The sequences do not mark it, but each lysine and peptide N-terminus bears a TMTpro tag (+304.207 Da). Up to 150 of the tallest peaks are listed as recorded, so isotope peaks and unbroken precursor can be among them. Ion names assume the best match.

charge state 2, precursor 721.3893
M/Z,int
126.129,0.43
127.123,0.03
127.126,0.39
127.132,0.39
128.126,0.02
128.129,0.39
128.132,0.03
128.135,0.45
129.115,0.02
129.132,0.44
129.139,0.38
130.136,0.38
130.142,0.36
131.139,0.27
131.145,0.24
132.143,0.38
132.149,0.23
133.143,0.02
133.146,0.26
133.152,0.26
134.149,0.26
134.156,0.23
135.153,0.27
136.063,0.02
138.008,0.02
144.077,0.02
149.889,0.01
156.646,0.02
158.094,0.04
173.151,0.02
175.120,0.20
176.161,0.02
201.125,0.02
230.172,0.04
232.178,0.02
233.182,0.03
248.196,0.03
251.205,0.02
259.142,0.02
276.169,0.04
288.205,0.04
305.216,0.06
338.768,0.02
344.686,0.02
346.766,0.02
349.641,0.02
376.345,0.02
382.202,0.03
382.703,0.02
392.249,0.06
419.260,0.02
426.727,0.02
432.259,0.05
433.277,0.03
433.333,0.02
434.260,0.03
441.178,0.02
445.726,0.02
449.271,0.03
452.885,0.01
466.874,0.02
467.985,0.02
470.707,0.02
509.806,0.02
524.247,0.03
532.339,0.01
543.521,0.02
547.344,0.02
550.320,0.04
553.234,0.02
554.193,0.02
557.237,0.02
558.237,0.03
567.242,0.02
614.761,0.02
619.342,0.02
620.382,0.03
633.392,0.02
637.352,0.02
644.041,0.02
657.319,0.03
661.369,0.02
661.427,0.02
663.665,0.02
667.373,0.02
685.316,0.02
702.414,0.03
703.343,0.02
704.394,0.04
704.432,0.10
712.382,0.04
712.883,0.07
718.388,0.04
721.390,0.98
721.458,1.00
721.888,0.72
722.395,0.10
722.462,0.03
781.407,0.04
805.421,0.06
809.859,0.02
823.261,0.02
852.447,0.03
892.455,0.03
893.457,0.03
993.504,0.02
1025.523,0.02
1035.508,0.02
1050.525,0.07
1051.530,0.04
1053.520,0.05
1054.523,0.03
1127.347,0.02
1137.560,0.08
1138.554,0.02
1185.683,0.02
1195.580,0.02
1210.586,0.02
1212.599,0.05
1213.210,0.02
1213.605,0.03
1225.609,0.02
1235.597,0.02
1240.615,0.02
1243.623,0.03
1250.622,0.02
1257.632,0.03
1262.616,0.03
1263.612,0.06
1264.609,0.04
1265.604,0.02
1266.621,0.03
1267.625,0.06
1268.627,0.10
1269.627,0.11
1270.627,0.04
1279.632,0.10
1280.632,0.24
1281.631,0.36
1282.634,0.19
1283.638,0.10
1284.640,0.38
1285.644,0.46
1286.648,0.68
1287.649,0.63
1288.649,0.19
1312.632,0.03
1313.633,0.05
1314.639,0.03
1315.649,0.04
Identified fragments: 126.129 tag reporter | 127.123 tag reporter | 127.126 tag reporter | 127.132 tag reporter | 128.126 tag reporter | 128.129 tag reporter | 128.132 tag reporter | 128.135 tag reporter | 129.115 R immonium | 129.132 tag reporter | 129.139 tag reporter | 130.136 tag reporter | 130.142 tag reporter | 131.139 tag reporter | 131.145 tag reporter | 132.143 tag reporter | 132.149 tag reporter | 133.143 tag reporter | 133.146 tag reporter | 133.152 tag reporter | 134.149 tag reporter | 134.156 tag reporter | 135.153 tag reporter | 158.094 y1-NH3 | 175.120 y1 | 259.142 y2-NH3 | 276.169 y2 | 305.216 cleaved tag | 392.249 b1 | 449.271 b2 | 550.320 b3 | 619.342 b4-H2O | 637.352 b4 | 661.369 y7 | 712.382 p-H2O^2+ | 718.388 y8 | 721.390 p^2+ | 721.888 p^2+ isotope | 722.395 p^2+ 2nd isotope | 781.407 b6 | 805.421 y9 | 852.447 b7 | 892.455 y10 | 893.457 y10 isotope | 993.504 y11 | 1025.523 a10 | 1035.508 b10-H2O | 1050.525 y12 | 1051.530 y12 isotope | 1053.520 b10 | 1054.523 b10 isotope
Peptide candidates: {"SGTSSGAGGSITR": "high"}
Chemical formula: C51[13C]7H101N17[15N]2O23; Cleavages seen: 10 of 12; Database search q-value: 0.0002; Source protein: Nuclear receptor corepressor 2 (Ncor2, Q9WU42); Position in protein: 1482-1494; Order taken from the database: G8-S10

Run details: Organism(s): Mus musculus. Sample conditions: run type: fraction series; material: cerebellum; fraction: 42. Protease for the digest: trypsin. Fragmentation was carried out by HCD, with Orbitrap Exploris 480 as the instrument.